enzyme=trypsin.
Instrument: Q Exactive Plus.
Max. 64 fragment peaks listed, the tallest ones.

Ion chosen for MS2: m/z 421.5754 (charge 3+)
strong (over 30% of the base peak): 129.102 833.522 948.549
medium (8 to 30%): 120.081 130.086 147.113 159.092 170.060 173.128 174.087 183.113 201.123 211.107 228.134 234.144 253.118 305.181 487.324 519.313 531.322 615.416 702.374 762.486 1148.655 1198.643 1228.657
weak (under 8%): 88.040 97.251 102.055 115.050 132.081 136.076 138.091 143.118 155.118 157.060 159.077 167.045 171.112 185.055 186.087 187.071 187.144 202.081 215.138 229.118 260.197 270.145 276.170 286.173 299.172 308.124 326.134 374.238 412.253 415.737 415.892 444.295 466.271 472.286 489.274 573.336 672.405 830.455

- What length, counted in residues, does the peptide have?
  Peptide length = 11 residues.

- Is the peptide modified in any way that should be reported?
  No modifications to list.

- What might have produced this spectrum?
    NSIDAFKLNIK 99%

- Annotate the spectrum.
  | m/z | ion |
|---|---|
| 147.113 | y1 |
| 260.197 | y2 |
| 374.238 | y3 |
| 487.324 | y4 |
| 615.416 | y5 |
| 762.486 | y6 |
| 833.522 | y7 |
| 948.549 | y8 |
| 531.322 | y9++ |
| 1148.655 | y10 |
| 202.081 | b2 |
| 129.102 | y1-H2O |
| 130.086 | y1-NH3 |
| 466.271 | y8-NH3++ |
| 185.055 | b2-NH3 |
| 174.087 | a2 |
| 415.892 | p-NH3+++ |
| 159.077 | internal DA-CO |
| 173.128 | internal SI-CO |
| 183.113 | internal SI-H2O |
| 187.071 | internal DA |
| 201.123 | internal SI |
| 228.134 | internal LN |
| 229.118 | internal ID |
| 276.170 | internal FK |
| 88.040 | imm. D |
| 120.081 | imm. F |

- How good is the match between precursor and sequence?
  Since the calculated m/z is 421.5750, the error works out to +1.1 ppm.

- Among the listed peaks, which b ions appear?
  b2.

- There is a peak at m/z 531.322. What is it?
  m/z 531.322 is labelled y9++, which refers to the last 9 residues (IDAFKLNIK), charge 2+.

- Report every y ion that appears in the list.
  y1, y2, y3, y4, y5, y6, y7, y8, y9 and y10.